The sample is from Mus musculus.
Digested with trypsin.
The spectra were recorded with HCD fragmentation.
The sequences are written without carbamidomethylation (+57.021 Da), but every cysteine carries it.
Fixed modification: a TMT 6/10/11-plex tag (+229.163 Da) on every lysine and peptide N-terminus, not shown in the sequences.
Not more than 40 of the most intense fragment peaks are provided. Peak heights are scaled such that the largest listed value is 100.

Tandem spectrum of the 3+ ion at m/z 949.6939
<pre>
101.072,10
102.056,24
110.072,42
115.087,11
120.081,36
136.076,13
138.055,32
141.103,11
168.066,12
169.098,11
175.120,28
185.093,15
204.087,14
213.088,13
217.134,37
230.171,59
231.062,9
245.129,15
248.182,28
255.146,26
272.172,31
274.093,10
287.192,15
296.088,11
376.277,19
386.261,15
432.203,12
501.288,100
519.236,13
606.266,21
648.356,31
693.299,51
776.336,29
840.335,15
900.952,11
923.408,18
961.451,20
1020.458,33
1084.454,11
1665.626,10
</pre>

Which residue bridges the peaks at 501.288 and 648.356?
Gap: 147.068 | Match: phenylalanine (F) | Residue mass: 147.068

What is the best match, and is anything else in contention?
GVDFES(ph)DEDDDDDPFM(ox)SSSCPR (prob. 0.99)

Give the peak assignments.
102.056: imm(E)
120.081: imm(F)
175.120: y1
185.093: int(DP-CO)
213.088: int(DP)
217.134: int(PF-CO)
230.171: whole tag
231.062: int(DD)
245.129: int(PF)
255.146: y2-NH3
272.172: y2
287.192: b1
386.261: b2
432.203: y3
501.288: b3
519.236: y4
606.266: y5
648.356: b4
693.299: y6
776.336: y7-CH4SO
840.335: y7
923.408: y8-CH4SO
961.451: b7-H3PO4
1020.458: y9-CH4SO
1084.454: y9
1665.626: b13-H3PO4